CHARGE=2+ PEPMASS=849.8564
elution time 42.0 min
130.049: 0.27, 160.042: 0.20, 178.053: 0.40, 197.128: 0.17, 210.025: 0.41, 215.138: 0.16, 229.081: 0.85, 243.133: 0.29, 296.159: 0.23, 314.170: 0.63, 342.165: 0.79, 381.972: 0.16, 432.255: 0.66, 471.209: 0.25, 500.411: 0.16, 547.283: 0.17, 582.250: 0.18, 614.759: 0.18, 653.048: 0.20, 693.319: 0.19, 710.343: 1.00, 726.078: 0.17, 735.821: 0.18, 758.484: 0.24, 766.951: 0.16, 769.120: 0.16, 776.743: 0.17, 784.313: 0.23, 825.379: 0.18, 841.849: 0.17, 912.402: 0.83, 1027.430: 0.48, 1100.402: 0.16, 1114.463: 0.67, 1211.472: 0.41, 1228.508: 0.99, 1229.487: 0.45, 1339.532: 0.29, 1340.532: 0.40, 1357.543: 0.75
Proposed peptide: [+27.9949]-AEIENSDSDYDREK (highly likely)
Mods: formylation on the N-terminus
Calculated mass: 1697.7017 Da
Precursor error: -2.0 ppm
Matched intensity: 71%
Bond coverage: 10 of 13
Protein: Chaperonin GroEL 2 (groEL2, A0QQU5)
Precursor neutral mass: 1697.698 Da
Order not shown by the fragments: A1-E2, R12-K14
Identified fragments:
215.138  internal-EI-28
229.081  b2
243.133  internal-EI
314.170  a3
342.165  b3
432.255  y3
471.209  b4
547.283  y4
614.759  y10^2+
693.319  y5-17
710.343  y5
735.821  y12^2+
825.379  y6
912.402  y7
1027.430  y8
1114.463  y9
1211.472  y10-17
1228.508  y10
1339.532  y11-18
1340.532  y11-17
1357.543  y11

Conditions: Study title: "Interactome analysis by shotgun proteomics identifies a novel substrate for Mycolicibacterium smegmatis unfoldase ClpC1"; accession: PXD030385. Organism of origin: Mycolicibacterium smegmatis MC2 155. Conditions of this sample: strain: MC2155; treatment: anti-FLAG co-immunoprecipitation. The proteins were cleaved with trypsin. Acquisition was done on Q Exactive.